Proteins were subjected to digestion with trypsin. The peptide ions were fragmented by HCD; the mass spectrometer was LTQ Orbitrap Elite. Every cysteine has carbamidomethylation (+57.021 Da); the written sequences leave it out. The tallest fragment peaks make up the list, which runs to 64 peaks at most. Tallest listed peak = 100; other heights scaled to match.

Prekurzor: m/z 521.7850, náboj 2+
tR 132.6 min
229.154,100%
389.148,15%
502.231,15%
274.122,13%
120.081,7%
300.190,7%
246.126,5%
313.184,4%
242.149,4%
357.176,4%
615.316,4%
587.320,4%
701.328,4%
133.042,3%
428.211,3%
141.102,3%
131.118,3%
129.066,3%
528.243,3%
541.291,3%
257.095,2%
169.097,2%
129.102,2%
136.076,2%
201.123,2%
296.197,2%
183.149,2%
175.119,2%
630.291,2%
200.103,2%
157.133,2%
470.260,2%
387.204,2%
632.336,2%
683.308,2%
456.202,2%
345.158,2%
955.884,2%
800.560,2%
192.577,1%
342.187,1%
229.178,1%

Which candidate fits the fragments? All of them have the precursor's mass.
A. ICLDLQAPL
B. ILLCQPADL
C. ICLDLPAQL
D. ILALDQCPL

(A)
Matched b and y ion counts: 6 for A, 0 for B, 4 for C and 1 for D.

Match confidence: 99%
Interpreted peaks:
ion	m/z
y(2)	229.154
y(3)	300.190
b(2)	274.122
b(3)	387.204
b(4)	502.231
b(5)	615.316
a(2)	246.126
a(5)	587.320
int. AP-CO	141.102
int. AP	169.097
int. QA	200.103
int. LQ	242.149
int. LQA	313.184
int. DLQ	357.176
int. CLD	389.148
int. DLQA	428.211
int. LDLQ	470.260
imm C(cam)	133.042